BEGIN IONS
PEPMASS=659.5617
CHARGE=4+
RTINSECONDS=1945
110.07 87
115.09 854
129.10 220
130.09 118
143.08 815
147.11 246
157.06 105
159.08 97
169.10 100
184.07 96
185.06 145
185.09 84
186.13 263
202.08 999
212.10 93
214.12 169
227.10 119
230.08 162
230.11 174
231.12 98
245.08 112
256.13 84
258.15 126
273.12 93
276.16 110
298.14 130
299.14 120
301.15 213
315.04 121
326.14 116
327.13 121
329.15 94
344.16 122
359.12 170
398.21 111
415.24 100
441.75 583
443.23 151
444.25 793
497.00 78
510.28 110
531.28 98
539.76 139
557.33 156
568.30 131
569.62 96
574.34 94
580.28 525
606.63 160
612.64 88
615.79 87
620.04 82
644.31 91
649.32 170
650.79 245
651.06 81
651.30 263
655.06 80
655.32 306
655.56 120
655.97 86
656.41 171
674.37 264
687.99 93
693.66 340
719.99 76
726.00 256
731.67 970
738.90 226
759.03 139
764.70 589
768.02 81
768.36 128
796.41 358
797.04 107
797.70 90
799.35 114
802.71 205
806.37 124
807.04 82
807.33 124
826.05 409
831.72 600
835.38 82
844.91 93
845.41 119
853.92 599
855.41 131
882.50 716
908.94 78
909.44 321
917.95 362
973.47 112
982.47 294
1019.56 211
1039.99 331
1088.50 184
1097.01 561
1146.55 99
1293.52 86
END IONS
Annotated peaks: [(147.11, "y1"), (276.16, "y2"), (444.25, "y4"), (557.33, "y5"), (656.41, "y6"), (882.50, "y8"), (441.75, "y8++"), (1019.56, "y9"), (510.28, "y9++"), (574.34, "y10++"), (674.37, "y12++"), (738.90, "y13++"), (796.41, "y14++"), (531.28, "y14+++"), (853.92, "y15++"), (569.62, "y15+++"), (917.95, "y16++"), (982.47, "y17++"), (655.32, "y17+++"), (1039.99, "y18++"), (693.66, "y18+++"), (1097.01, "y19++"), (731.67, "y19+++"), (1146.55, "y20++"), (764.70, "y20+++"), (802.71, "y21+++"), (831.72, "y22+++"), (143.08, "b2"), (230.11, "b3"), (344.16, "b4"), (443.23, "b5"), (129.10, "y1-H2O"), (130.09, "y1-NH3"), (258.15, "y2-H2O"), (844.91, "y15-H2O++"), (845.41, "y15-NH3++"), (908.94, "y16-H2O++"), (909.44, "y16-NH3++"), (973.47, "y17-H2O++"), (1088.50, "y19-NH3++"), (212.10, "b3-H2O"), (326.14, "b4-H2O"), (327.13, "b4-NH3"), (115.09, "a2"), (415.24, "a5"), (655.06, "p-H2O++++"), (159.08, "int. AS"), (169.10, "int. PA"), (184.07, "int. SN-H2O"), (186.13, "int. NV-CO"), (202.08, "int. SN"), (214.12, "int. NV"), (227.10, "int. PE"), (230.08, "int. ND"), (245.08, "int. DE"), (273.12, "int. ASN"), (298.14, "int. PAE"), (301.15, "int. SNV"), (329.15, "int. VND"), (359.12, "int. NDE"), (110.07, "H immonium")]
Likeliest peptide: AASNVNDEQDDEAEKHPEVLPAEK - 0.99
Calculated monoisotopic mass: 2634.2045 Da; Matched intensity: 75%; Source protein: RalBP1-associated Eps domain-containing protein 1 (REPS1, Q96D71); Protein positions: 637-660

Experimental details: Sample: Homo sapiens. Fragmented by HCD.